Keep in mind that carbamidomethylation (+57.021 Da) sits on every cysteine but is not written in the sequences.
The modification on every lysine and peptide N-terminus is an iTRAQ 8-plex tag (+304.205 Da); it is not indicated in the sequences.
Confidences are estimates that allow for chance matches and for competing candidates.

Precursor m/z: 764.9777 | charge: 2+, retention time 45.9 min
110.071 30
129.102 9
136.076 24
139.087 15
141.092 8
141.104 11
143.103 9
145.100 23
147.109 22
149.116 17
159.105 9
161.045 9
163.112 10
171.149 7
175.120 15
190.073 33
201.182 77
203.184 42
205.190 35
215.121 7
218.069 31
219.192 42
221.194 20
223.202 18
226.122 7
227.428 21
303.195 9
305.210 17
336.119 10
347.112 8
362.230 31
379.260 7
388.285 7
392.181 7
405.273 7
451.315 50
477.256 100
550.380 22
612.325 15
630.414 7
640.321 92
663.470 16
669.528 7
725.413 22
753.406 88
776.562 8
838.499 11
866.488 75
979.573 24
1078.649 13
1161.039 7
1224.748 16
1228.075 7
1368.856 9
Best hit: GDYILIVK
Estimated probability: 99%
Modified residues: only the fixed ones
Precursor mass error: -5.1 ppm
From protein: Filamin C (FLNC, A0A452FH25)
Taxon: Capra hircus
Stretches of unproven order: none
Labelled peaks: {"b2+": 477.256, "b3+": 640.321, "b4+": 753.406, "b5+": 866.488, "y1+": 451.315, "b1+": 362.230, "immonium Y": 136.076, "b6+": 979.573, "y2+": 550.380, "a4+": 725.413, "cleaved tag": 305.210, "y3+": 663.470, "a3+": 612.325, "b7+": 1078.649, "a5+": 838.499, "y4+": 776.562, "internal-DYI": 392.181}

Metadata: The sample comes from Capra hircus. Sample conditions: strain: Anhui white goat; material: ovary; itraq mix: prepubertal and pubertal ovaries. The peptides result from digestion with trypsin. The peptides were measured on Q Exactive HF.